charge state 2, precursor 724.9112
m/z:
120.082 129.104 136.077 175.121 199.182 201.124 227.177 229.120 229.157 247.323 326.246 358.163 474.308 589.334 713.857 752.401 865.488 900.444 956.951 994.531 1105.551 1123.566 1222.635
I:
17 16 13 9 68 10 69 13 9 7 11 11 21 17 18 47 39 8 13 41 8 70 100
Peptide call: IIVEEIYDLSVR
Confidence: 99%
PTMs: none; Precursor mass error: +10.8 ppm; Cleavages seen: 8 of 11; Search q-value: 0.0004; Residues whose order the peaks leave open: L9-V11
Fragment ions: 136.077 [immonium Y]; 175.121 [y(1)]; 199.182 [a(2)]; 201.124 [internal-LS]; 227.177 [b(2)]; 229.120 [internal-VE]; 326.246 [b(3)]; 358.163 [internal-VEE]; 474.308 [y(4)]; 589.334 [y(5)]; 752.401 [y(6)]; 865.488 [y(7)]; 994.531 [y(8)]; 1105.551 [y(9)-H2O]; 1123.566 [y(9)]; 1222.635 [y(10)]

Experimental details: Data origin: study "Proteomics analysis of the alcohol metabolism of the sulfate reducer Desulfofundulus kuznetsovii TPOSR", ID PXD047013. The analysed material came from Desulfofundulus sp. TPOSR. Conditions of this sample: strain: TPOSR (DSM 110707); genome: GCF_011393055.1; material: cells; treatment: methanol (20 mM) as electron donor; time: mid-exponential phase. Digestion protease: trypsin. Acquisition: HCD on Orbitrap Exploris 480.